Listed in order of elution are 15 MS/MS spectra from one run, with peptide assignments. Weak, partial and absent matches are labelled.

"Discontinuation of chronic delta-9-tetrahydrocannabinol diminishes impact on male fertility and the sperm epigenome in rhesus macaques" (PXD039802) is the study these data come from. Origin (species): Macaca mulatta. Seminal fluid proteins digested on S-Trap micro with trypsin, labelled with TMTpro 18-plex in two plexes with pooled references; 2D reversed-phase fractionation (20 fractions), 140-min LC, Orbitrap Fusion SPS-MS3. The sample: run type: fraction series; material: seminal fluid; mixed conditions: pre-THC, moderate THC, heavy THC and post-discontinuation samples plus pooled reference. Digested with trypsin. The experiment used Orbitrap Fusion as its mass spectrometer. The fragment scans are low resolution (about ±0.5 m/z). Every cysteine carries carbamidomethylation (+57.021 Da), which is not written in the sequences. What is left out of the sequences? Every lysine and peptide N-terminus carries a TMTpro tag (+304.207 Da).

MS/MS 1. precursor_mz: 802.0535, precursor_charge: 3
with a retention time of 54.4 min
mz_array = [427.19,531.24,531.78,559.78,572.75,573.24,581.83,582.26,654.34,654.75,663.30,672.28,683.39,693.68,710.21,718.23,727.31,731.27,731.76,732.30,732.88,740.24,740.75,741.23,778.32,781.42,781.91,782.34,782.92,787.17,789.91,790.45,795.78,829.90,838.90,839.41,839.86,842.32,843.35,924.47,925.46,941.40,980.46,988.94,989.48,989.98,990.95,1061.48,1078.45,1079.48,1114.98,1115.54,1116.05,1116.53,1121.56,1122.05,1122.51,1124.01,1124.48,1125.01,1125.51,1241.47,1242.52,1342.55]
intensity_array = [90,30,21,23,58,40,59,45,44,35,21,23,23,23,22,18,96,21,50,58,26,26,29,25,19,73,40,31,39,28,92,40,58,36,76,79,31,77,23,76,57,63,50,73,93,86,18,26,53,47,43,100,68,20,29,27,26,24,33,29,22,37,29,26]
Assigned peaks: y3 +HDR = 427.19, y6 +AND = 727.31, y7 +D = 842.32, y8 +V = 941.40, y9 +H = 1078.45, y10 +Y = 1241.47, y11 +T = 1342.55, y11^2 = 672.28, y12^2 +H = 740.75, b4 = 683.39, b6 +IQ = 924.47, b7 +H = 1061.48, b8^2 +T = 581.83, b10^2 +YH = 731.76, b11^2 +V = 781.42, b12^2 +D = 839.41, b12^3 = 559.78, b15^2 +AND = 988.94, b17^2 +HD = 1114.98, y6-NH3 = 710.21, precursor-H2O^3 = 795.78, y7 13C = 843.35, b6 13C = 925.46, y10 13C = 1242.52
Leading candidate: GSFSIQHTYHVDANDHDR as its M+1 isotope [firm, 99%]
Chemical formula: C97[13C]7H152N30[15N]2O34; Calculated mass: 2402.1324 Da; Share of listed intensity explained: 43%; Order not fixed by the main ion series: G1-S4, I5-Q6, A13-D15, H16-D17

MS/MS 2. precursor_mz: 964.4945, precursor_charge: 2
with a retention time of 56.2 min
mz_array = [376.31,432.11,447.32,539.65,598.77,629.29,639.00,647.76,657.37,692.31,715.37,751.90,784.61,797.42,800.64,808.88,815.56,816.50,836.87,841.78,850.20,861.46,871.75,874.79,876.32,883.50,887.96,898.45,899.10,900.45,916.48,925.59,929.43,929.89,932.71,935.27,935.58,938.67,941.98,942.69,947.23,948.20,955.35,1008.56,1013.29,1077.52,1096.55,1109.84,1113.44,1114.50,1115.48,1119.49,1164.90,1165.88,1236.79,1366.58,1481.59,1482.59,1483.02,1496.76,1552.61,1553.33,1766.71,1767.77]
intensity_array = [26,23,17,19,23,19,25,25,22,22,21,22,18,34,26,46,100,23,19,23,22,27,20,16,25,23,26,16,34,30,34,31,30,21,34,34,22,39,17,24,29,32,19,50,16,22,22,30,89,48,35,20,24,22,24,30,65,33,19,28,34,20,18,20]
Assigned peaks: y3 +PCR = 432.11, y10 = 1113.44, y14 = 1481.59, y15 +A = 1552.61, b1 +A = 376.31, b2 +A = 447.32, b4 +PL = 657.37, b6 +SA = 815.56, b13 = 1496.76, b6-H2O = 797.42, a4 = 629.29, precursor-H2O^2 = 955.35, b6 13C = 816.50, y10 13C = 1114.50, y14 13C = 1482.59
Leading candidate: AAPLSAPGPCAAQPCR [tentative, 55%]

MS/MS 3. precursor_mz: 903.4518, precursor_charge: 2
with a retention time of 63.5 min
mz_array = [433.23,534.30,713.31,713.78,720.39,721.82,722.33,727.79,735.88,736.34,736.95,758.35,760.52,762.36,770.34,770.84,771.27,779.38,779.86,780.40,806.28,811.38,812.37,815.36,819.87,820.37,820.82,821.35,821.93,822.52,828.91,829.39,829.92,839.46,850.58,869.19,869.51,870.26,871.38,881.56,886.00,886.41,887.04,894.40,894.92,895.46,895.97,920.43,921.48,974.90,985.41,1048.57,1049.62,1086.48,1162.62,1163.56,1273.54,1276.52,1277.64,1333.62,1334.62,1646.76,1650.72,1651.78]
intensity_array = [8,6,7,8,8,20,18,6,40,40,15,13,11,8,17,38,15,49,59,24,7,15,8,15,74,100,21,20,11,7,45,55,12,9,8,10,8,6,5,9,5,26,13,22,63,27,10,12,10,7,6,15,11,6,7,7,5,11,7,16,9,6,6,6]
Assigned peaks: y7 = 758.35, y8 +Q = 886.41, y9 +V = 985.41, y10 +T = 1086.48, b1 +Q = 433.23, b2 +T = 534.30, b3 +W = 720.39, b5 +TV = 920.43, b6 +Q = 1048.57, b7 +N = 1162.62, b8 +N = 1276.52, b9 +G = 1333.62, b10^2 +H = 735.88, b11^2 +S = 779.86, b12^2 +V = 829.39, precursor-H2O^2 = 894.40, b6 13C = 1049.62, b8 13C = 1277.64, b9 13C = 1334.62
Leading candidate: QTWTVQNNGHSVM [firm, 99%]
Chemical formula: C71[13C]7H121N21[15N]2O24S; Calculated mass: 1804.8851 Da; Share of listed intensity explained: 29%; Order not fixed by the main ion series: none

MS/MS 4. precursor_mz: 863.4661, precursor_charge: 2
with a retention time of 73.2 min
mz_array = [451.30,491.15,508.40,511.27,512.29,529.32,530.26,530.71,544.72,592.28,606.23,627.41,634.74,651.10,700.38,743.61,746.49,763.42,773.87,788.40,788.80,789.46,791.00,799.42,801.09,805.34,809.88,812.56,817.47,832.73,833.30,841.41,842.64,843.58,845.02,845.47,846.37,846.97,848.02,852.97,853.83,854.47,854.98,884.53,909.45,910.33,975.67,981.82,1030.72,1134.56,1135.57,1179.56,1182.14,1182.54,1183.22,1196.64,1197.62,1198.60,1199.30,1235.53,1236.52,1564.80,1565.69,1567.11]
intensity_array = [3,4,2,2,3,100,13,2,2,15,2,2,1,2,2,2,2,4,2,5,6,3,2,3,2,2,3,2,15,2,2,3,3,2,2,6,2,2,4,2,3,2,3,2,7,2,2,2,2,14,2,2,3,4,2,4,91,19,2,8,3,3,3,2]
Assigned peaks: y5 = 529.32, y9 = 909.45, y11 +PQ = 1134.56, y12 +T = 1235.53, b1 +W = 491.15, b2 +T = 592.28, b4 +PQ = 817.47, b8 = 1197.62, y5-NH3 = 512.29, b4-H2O = 799.42, y5 13C = 530.26, y9 13C = 910.33, y11 13C = 1135.57, b8 13C = 1198.60, y12 13C = 1236.52
Leading candidate: WTPQPPADPGSLR [good, 90%]
Chemical formula: C72[13C]7H121N19[15N]2O22; Calculated mass: 1724.9171 Da; Share of listed intensity explained: 71%; Order not fixed by the main ion series: P3-Q4, P5-D8, P9-R13

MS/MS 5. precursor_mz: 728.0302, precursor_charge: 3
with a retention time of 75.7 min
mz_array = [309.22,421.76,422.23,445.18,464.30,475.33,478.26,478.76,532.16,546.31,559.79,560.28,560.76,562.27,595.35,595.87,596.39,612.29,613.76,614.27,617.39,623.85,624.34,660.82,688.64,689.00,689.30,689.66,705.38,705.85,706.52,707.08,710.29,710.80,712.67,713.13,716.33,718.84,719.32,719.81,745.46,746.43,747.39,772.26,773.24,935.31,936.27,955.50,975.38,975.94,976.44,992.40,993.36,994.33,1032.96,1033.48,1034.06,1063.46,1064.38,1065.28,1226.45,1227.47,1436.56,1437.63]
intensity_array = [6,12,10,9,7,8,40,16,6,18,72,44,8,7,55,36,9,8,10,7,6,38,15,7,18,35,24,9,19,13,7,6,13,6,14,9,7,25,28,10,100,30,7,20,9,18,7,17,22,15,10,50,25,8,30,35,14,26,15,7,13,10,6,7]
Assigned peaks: y5 = 612.29, y6 +C = 772.26, y7 +Y = 935.31, y8 +G = 992.40, y9 +A = 1063.46, y9^2 = 532.16, y10 +Y = 1226.45, y10^2 = 613.76, y12 +PL = 1436.56, y12^2 = 719.32, b2 +GI = 475.33, b3 +A = 546.31, b4 +A = 617.39, b4^2 = 309.22, b5 +Q = 745.46, b6^2 +P = 421.76, b7 +L = 955.50, b7^2 = 478.26, b8^2 +Y = 559.79, b9^2 +A = 595.35, b10^2 +G = 623.85, b11^2 +Y = 705.38, b15^2 = 975.94, b16^2 +N = 1032.96, y12-NH3^2 or y12-H2O^2 = 710.29, b5 13C = 746.43, y6 13C = 773.24, y7 13C = 936.27, y8 13C = 993.36, y9 13C = 1064.38, y10 13C = 1227.47
Leading candidate: GIAAQPLYAGYCNHENV as its M+1 isotope [firm, 99%]
Chemical formula: C90[13C]7H146N24[15N]2O29S; Calculated mass: 2180.0645 Da; Share of listed intensity explained: 61%; Order not fixed by the main ion series: G1-I2, N13-E15

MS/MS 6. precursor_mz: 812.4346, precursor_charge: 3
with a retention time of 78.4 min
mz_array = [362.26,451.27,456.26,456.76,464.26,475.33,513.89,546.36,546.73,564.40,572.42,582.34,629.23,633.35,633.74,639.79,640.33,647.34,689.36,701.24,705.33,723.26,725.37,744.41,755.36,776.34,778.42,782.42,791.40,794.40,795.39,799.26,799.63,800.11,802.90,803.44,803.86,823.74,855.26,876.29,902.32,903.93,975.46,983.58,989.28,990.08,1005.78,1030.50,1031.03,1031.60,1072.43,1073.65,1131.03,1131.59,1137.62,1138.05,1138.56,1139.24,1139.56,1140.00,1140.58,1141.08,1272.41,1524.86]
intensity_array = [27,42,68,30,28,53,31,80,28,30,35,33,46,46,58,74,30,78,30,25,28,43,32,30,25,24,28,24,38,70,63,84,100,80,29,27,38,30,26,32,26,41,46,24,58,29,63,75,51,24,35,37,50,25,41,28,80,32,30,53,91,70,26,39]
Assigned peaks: y5 = 629.23, y6 +D = 744.41, y12^2 = 705.33, b1 +G = 362.26, b3 +TT = 564.40, b4 +H = 701.24, b6^2 +LL = 464.26, b7^2 +V = 513.89, b8^2 +H = 582.34, b9^2 +D = 639.79, b10^2 +V = 689.36, b11^2 +A = 725.37, b14^2 +LED = 903.93, b18^2 = 1131.03, y7-H2O = 855.26
Leading candidate: GTTHLLVHDVALEDAGYYR as its M+1 isotope [good, 90%]
Chemical formula: C103[13C]7H169N27[15N]2O33; Calculated mass: 2433.2613 Da; Share of listed intensity explained: 19%; Order not fixed by the main ion series: L12-E13, A15-Y18

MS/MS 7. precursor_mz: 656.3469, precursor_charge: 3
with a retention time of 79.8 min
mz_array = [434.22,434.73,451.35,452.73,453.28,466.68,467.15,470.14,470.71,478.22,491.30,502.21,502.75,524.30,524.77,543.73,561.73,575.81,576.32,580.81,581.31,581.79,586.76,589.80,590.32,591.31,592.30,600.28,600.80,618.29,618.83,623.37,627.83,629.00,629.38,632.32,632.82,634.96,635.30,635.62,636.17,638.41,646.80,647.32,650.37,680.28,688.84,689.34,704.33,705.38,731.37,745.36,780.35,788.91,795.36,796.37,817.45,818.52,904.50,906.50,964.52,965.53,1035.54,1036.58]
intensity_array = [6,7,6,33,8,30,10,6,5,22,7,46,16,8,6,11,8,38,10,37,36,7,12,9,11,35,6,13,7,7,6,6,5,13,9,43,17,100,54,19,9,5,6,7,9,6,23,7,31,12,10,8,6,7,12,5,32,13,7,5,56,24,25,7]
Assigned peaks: y4 = 478.22, y5 +L = 591.31, y6 +L = 704.33, y7 +L = 817.45, y8 +F = 964.52, y9 +A = 1035.54, y10^2 +H = 586.76, b1 +Q[Deamidated] = 434.22, b4 +VM[Oxidation]D = 795.36, b5^2 +H = 466.68, b6^2 +A = 502.21, b7^2 +F = 575.81, b8^2 +L = 632.32, b9^2 +L = 688.84, b10^2 +L = 745.36, b11^2 +S = 788.91, precursor-H2O^3 = 650.37, y5 13C = 592.30, y6 13C = 705.38, b4 13C = 796.37, y7 13C = 818.52, y8 13C = 965.53, y9 13C = 1036.58
Leading candidate: Q[Deamidated]VM[Oxidation]DHAFLLLSSER [firm, 98%]
Chemical formula: C80[13C]7H140N20[15N]2O27S; Calculated mass: 1966.0155 Da; Share of listed intensity explained: 47%; Order not fixed by the main ion series: V2-D4, S12-R14

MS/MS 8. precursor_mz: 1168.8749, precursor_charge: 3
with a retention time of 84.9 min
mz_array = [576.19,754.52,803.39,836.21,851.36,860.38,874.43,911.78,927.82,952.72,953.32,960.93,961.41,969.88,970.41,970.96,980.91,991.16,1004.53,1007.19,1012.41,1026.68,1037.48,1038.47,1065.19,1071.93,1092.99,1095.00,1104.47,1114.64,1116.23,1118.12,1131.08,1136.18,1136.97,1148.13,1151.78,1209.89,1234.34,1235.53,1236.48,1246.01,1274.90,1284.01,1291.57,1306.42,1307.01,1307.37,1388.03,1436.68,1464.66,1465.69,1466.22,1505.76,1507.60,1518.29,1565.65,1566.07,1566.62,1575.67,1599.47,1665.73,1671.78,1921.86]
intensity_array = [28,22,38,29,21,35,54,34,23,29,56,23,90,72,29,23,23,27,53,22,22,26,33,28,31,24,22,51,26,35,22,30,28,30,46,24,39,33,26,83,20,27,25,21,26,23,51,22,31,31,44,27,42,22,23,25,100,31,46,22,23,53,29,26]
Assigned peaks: y4 = 576.19, y6 +NL = 803.39, y7 +A = 874.43, y8 +Y = 1037.48, y17^2 = 969.88, b7 = 1004.53, b9 +CA = 1235.53, b12 +SNE = 1565.65, b15 +PVC = 1921.86, b15^2 = 961.41, b21^2 = 1234.34, b25^2 = 1464.66, b28^2 +CQL = 1665.73, y13-H2O = 1507.60, b16-H2O^2 = 980.91, b11 or y25^2 = 1436.68, b9 13C = 1236.48
Leading candidate: AQAGLCVCASNEPVCGSDANTYANLCQLR as its M+1 isotope [tentative, 60%]; else AQAGLCVCASNEPVCGSDAN[Deamidated]TYANLCQLR [speculative, 25%]
The extra dalton could be deamidation or an isotope peak.

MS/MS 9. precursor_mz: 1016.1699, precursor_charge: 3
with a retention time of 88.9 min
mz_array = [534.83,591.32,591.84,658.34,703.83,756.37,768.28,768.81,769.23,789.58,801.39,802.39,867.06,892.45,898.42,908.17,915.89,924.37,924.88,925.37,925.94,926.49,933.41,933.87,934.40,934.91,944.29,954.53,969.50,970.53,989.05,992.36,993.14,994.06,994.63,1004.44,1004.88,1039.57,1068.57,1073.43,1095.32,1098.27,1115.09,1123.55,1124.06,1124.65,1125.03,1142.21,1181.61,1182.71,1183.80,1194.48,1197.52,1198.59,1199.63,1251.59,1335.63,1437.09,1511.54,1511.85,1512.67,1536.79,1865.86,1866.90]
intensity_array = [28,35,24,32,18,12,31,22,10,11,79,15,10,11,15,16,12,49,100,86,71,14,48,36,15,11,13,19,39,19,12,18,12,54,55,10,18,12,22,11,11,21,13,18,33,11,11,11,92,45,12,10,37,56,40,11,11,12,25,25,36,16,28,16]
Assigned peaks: y7 = 801.39, y11 = 1251.59, y13 +PY = 1511.54, y13^2 = 756.37, y16 +PQE = 1865.86, y16^2 = 933.41, b6 = 954.53, b7 +N = 1068.57, b7^2 = 534.83, b8 +L = 1181.61, b8^2 = 591.32, b10^2 +PQ = 703.83, b11^2 +E = 768.28, b13^2 +PY = 898.42, b17^2 = 1124.06, b21^2 = 1335.63, b23^2 +AM = 1437.09, b19-H2O^2 = 1198.59, y7 13C = 802.39, b8 13C = 1182.71, y16 13C = 1866.90
Leading candidate: NHN[Deamidated]GLLNLPQEPYSFSEPAQQAMR [fair, 75%]; else N[Deamidated]HNGLLNLPQEPYSFSEPAQQAMR [speculative, 5%]
Same sequence; the site is what is uncertain.

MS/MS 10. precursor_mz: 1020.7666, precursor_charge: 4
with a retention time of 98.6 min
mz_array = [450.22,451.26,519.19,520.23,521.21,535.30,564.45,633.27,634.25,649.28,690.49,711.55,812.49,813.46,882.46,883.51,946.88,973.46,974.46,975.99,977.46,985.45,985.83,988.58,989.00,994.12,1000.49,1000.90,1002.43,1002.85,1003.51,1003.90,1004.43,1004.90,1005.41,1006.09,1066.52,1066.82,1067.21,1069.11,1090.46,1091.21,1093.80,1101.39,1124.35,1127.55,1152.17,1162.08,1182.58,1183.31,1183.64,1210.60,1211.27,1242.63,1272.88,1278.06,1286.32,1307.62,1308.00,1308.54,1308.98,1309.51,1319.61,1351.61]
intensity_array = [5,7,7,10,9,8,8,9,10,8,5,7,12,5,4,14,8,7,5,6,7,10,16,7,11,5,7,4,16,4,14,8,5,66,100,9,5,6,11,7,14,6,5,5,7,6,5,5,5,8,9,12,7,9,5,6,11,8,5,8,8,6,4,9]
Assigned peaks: y1 +K = 451.26, y3 +FL = 711.55, y4 +T = 812.49, y5 +A = 883.51, y7 +N[Deamidated]E = 1127.55, y8 +D = 1242.63, b2 +DD = 535.30, b3 +N = 649.28, b6 +PNL = 973.46, b15^2 = 989.00, b22^3 = 946.88, b23^3 +D = 985.45, b26^3 +N[Deamidated]EA = 1090.46, b29^3 +TFL = 1210.60, y4 13C = 813.46, b6 13C = 974.46
Leading candidate: DDNPNLPPLVRPEVDVM[Oxidation]CTAFHDN[Deamidated]EATFLK [fair, 75%]; else DDNPN[Deamidated]LPPLVRPEVDVM[Oxidation]CTAFHDNEATFLK [speculative, 15%]
Same sequence; the site is what is uncertain.

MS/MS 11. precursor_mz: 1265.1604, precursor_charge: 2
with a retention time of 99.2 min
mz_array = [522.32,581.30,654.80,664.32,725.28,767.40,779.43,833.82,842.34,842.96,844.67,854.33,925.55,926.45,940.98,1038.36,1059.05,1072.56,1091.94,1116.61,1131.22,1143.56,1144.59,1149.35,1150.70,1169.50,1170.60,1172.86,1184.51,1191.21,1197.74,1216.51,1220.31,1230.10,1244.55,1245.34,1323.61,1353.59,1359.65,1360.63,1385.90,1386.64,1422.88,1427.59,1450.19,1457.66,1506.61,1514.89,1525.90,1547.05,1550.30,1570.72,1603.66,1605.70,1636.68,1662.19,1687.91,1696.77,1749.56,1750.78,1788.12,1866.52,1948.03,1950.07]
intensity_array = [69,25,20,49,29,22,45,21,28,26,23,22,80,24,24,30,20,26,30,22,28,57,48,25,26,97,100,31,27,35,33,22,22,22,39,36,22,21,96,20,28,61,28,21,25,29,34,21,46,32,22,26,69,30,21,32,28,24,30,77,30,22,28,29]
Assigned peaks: y2 +AK = 522.32, y5 +SAV = 779.43, y8 +FQD = 1169.50, y12 = 1603.66, y16 = 1948.03, b2 +LY = 581.30, b4 +GS = 725.28, b5 +E = 854.33, b6 +A = 925.55, b7 +F = 1072.56, b8 +A = 1143.56, b9 +T = 1244.55, b10 +D = 1359.65, b11 +F = 1506.61, b13 +QD = 1749.56, b6 13C = 926.45, b8 13C = 1144.59, b10 13C = 1360.63
Leading candidate: LYGSEAFATDFQDSAVAK as its M+1 isotope [fair, 65%]; else LYGSEAFATDFQ[Deamidated]DSAVAK [speculative, 25%]
The extra dalton could be deamidation or an isotope peak.

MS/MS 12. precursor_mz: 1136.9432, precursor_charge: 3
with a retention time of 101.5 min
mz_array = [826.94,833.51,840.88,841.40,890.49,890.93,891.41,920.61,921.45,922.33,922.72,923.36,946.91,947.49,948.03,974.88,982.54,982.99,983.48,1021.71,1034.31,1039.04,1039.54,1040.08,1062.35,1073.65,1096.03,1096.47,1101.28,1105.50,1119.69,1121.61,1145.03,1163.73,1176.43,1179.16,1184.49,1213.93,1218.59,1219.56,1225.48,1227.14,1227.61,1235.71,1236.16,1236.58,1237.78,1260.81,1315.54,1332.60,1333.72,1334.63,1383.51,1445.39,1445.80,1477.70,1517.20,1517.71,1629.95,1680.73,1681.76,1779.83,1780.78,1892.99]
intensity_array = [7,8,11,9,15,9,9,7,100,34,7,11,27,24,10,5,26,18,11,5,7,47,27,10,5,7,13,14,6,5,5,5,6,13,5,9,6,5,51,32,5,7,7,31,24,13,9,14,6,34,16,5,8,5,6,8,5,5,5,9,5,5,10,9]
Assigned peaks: y5 = 921.45, y7 +SI = 1121.61, y8 +P = 1218.59, y9 +N = 1332.60, y10 +I = 1445.80, y12 +IA = 1629.95, y24^2 = 1445.39, b5 = 833.51, b6 +N = 947.49, b13 = 1680.73, b13^2 = 840.88, b14 +V = 1779.83, b14^2 = 890.49, b15 +I = 1892.99, b15^2 = 946.91, b16^2 +A = 982.54, b17^2 +I = 1039.04, b18^2 +N = 1096.47, y9-NH3 = 1315.54, b20-H2O^2 = 1179.16, b21-H2O^2 = 1235.71, y5 13C = 922.33, y8 13C = 1219.56, y9 13C = 1333.72, b13 13C = 1681.76
Leading candidate: SQVTLNNNGYDGIVIAINPSIPEDEK [good, 90%]
Chemical formula: C137[13C]14H244N34[15N]4O50; Calculated mass: 3407.8070 Da; Share of listed intensity explained: 60%; Order not fixed by the main ion series: S1-Q2, V3-L5, N7-I13, S20-I21, P22-K26

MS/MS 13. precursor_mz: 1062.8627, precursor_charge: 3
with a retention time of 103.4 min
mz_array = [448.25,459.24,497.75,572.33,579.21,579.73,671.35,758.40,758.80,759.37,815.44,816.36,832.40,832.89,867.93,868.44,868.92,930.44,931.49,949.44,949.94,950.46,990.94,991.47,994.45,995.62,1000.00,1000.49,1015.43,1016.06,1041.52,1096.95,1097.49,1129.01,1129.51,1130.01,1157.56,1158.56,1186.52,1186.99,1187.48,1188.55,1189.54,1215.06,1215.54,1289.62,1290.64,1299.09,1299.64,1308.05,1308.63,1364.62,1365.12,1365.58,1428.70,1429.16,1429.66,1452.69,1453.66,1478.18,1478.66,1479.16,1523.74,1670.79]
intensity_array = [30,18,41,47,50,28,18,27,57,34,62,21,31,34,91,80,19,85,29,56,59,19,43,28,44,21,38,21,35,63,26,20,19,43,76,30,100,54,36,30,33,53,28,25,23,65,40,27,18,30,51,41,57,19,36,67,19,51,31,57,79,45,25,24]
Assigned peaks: y4 = 459.24, y5 +L = 572.33, y6 +V = 671.35, y7 +S = 758.40, y8 +G = 815.44, y9 +N[Deamidated] = 930.44, y11 +EE = 1188.55, y12 +T = 1289.62, y13 +Y = 1452.69, y14 +A = 1523.74, y15 +F = 1670.79, y18^2 +PFD = 1015.43, y19^2 +Y = 1096.95, b6^2 = 448.25, b7 +V = 994.45, b7^2 = 497.75, b8 +Y = 1157.56, b8^2 = 579.73, b11^2 +PFD = 758.80, b12^2 +F = 832.89, b13^2 +A = 867.93, b14^2 +Y = 949.94, b15^2 +T = 1000.00, b17^2 +EE = 1129.51, b18^2 +N[Deamidated] = 1186.52, b19^2 +G = 1215.06, b21^2 +SV = 1308.05, b22^2 +L = 1365.12, b23^2 +Q = 1429.16, b24^2 +V = 1478.66, y10-H2O = 1041.52, b21-H2O^2 = 1299.09, b15-H2O^2 or b15-NH3^2 = 991.47, y8 13C = 816.36, y9 13C = 931.49, b7 13C = 995.62, b8 13C = 1158.56, y11 13C = 1189.54, y12 13C = 1290.64, y13 13C = 1453.66
Leading candidate: HVGPEAVYPFDFAYTEEN[Deamidated]GSVLQVGR [firm, 99%]
Chemical formula: C139[13C]7H213N33[15N]2O45; Calculated mass: 3185.5630 Da; Share of listed intensity explained: 66%; Order not fixed by the main ion series: H1-A6, P9-D11, G25-R26

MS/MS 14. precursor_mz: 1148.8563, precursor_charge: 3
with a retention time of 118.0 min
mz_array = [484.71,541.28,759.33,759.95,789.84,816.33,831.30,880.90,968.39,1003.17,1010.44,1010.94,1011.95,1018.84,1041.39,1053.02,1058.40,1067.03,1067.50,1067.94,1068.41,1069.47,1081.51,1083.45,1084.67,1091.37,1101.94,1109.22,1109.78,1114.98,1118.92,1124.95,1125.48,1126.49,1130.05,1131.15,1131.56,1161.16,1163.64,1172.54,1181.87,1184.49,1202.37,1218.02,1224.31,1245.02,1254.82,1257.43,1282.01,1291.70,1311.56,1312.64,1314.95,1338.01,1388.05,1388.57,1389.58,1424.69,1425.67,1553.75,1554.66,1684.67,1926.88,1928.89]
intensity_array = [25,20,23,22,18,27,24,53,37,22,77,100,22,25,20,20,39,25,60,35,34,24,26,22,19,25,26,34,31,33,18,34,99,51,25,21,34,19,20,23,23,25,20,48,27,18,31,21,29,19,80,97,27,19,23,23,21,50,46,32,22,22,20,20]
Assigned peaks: y9 = 1068.41, y10 +G = 1125.48, y11 +W = 1311.56, y12 +I = 1424.69, y13 +E = 1553.75, y14 +M = 1684.67, b4 = 831.30, b5 +H = 968.39, b5^2 = 484.71, b6 +I = 1081.51, b6^2 = 541.28, b10^2 = 759.33, b11^2 +N = 816.33, b12^2 +Q[Deamidated] = 880.90, b14^2 +ME = 1010.94, b15^2 +I = 1067.50, b18^2 +WGG = 1218.02, b19^2 +E = 1282.01, b21^2 +NV = 1388.57, y9 13C = 1069.47, y10 13C = 1126.49, y12 13C = 1425.67, y13 13C = 1554.66
Leading candidate: SYFEHIGTYDNQ[Deamidated]MEIWGGENVEMSFR [fair, 75%]; else SYFEHIGTYDN[Deamidated]QMEIWGGENVEMSFR [speculative, 10%]; else SYFEHIGTYDNQMEIWGGENVEMSFR as its M+1 isotope [speculative, 5%]

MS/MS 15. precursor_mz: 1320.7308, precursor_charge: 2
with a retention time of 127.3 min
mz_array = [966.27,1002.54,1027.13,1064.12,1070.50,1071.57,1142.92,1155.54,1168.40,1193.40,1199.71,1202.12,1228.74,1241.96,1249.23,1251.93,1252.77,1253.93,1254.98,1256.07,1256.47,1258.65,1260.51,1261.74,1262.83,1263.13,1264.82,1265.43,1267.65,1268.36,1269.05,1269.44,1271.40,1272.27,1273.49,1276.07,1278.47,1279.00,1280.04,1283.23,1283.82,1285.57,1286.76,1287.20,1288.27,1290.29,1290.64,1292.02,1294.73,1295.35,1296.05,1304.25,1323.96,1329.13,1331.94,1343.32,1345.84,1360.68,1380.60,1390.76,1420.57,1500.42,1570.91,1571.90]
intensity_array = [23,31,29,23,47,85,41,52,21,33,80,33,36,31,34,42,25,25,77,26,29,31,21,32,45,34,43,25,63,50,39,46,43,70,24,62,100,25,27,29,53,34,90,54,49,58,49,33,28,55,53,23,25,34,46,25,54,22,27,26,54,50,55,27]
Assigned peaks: none
Leading candidate: unidentified